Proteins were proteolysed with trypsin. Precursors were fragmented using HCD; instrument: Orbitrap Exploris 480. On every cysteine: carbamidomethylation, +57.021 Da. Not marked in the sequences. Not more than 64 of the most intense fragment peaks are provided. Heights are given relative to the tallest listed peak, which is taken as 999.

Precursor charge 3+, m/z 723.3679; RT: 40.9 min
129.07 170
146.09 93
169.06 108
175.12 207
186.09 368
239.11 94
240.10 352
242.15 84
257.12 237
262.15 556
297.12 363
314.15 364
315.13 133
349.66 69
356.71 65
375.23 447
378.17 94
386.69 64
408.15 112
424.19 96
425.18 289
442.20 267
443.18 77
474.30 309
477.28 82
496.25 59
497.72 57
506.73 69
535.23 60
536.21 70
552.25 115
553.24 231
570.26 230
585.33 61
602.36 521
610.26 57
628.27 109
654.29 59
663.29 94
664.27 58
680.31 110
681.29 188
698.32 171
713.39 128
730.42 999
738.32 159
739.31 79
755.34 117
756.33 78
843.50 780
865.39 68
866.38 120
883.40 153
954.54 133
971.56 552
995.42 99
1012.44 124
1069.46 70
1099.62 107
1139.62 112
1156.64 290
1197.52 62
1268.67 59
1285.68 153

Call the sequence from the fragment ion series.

The neutral mass calculated from the precursor m/z 723.3679 and charge 3+ is 2167.082 Da.

Start at 19.018 (water plus a proton) and follow the y series from the C-terminus:
y1 175.12: +156.10 = R
y2 262.15: +87.03 = S
y3 375.23: +113.08 = L/I
y4 474.30: +99.07 = V
y5 602.36: +128.06 = Q
y6 730.42: +128.06 = Q
y7 843.50: +113.08 = L/I
y8 971.56: +128.06 = Q
y9 1099.62: +128.06 = Q
y10 1156.64: +57.02 = G
y11 1285.68: +129.04 = maybe E
Between the last y ion and the whole peptide (MH+): 882.41 = a gap that this step does not resolve

b ions: N-terminus first, starting mass one proton (1.007):
b2 257.12: +256.11 = maybe Q + Q
b3 314.15: +57.03 = G
b4 442.20: +128.05 = Q
b5 570.26: +128.06 = Q
b6 698.32: +128.06 = Q
b7 755.34: +57.02 = G
b8 883.40: +128.06 = Q
b9 1012.44: +129.04 = maybe E
b10 1069.46: +57.02 = G
b11 1197.52: +128.06 = Q

Putting the steps together: <gap 256.11>GQQQGQ<gap 129.04>GQQLQQVLSR. This is not a full sequence. Mass does not tell L from I, so L stands for either.

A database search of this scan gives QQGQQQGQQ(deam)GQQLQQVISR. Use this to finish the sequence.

Gap 256.11 -> QQ (256.117)
Gap 129.04 -> Q(deam) (129.043)
Peptide mass: 2167.073 Da (calculated).

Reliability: confident
Fragment annotation:
| m/z | ion |
|---|---|
| 175.12 | y1 |
| 186.09 | internal-QG |
| 239.11 | b2-H2O |
| 240.10 | b2-NH3 |
| 242.15 | internal-QL |
| 257.12 | b2 |
| 262.15 | y2 |
| 297.12 | b3-NH3 |
| 314.15 | b3 |
| 315.13 | internal-GQQ(deam) |
| 356.71 | y6-H2O^2 |
| 375.23 | y3 |
| 424.19 | b4-H2O |
| 425.18 | b4-NH3 |
| 442.20 | b4 |
| 474.30 | y4 |
| 477.28 | y8-H2O^2 |
| 552.25 | b5-H2O |
| 553.24 | b5-NH3 |
| 570.26 | b5 |
| 585.33 | y5-NH3 |
| 602.36 | y5 |
| 680.31 | b6-H2O |
| 681.29 | b6-NH3 |
| 698.32 | b6 |
| 713.39 | y6-NH3 |
| 730.42 | y6 |
| 738.32 | b7-NH3 |
| 755.34 | b7 |
| 843.50 | y7 |
| 865.39 | b8-H2O |
| 866.38 | b8-NH3 |
| 883.40 | b8 |
| 954.54 | y8-NH3 |
| 971.56 | y8 |
| 995.42 | b9-NH3 |
| 1012.44 | b9 |
| 1069.46 | b10 |
| 1099.62 | y9 |
| 1139.62 | y10-NH3 |
| 1156.64 | y10 |
| 1197.52 | b11 |
| 1268.67 | y11-NH3 |
| 1285.68 | y11 |